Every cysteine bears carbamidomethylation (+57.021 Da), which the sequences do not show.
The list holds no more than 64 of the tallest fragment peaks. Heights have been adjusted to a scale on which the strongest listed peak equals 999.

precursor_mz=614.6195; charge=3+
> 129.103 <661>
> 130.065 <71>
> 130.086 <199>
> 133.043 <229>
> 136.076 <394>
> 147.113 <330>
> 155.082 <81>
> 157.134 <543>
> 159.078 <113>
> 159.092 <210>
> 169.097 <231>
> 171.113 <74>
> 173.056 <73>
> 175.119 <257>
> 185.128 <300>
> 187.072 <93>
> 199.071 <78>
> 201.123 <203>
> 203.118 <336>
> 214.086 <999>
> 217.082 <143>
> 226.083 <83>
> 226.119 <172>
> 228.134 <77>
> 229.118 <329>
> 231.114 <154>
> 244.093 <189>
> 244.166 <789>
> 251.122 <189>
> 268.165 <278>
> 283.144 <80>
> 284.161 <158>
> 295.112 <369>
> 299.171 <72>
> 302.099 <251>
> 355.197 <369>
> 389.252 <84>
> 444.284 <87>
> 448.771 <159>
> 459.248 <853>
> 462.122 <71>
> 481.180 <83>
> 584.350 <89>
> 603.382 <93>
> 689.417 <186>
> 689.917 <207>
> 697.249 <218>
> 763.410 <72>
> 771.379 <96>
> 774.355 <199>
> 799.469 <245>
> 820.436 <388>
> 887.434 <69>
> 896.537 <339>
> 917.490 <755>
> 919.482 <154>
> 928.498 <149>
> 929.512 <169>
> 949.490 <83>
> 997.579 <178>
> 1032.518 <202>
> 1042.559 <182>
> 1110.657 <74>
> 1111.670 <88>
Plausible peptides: {"FM[Oxidation]ADTDLDPGCTLNKK": 0.99}
Modifications: oxidation on M2
Theoretical neutral mass: 1840.8335 Da
Share of listed intensity explained: 32%
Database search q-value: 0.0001
Protein's organism: Mus musculus
Peaks accounted for:
ion	m/z
y8++	459.248
y8	917.490
y1-H2O	129.103
y7	820.436
b2	295.112
y1	147.113
imm C(cam)	133.043
b6	697.249
y9	1032.518
y1-NH3	130.086
b2-CH4SO	231.114
y5	603.382
y3	389.252
b4	481.180
y6	763.410

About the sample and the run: Sampled organism(s): Mus musculus. Conditions of this sample: strain: GAN-KP gastric cancer cells; material: extracellular vesicles from conditioned medium. Proteolysis was carried out with trypsin. Acquired on Q Exactive.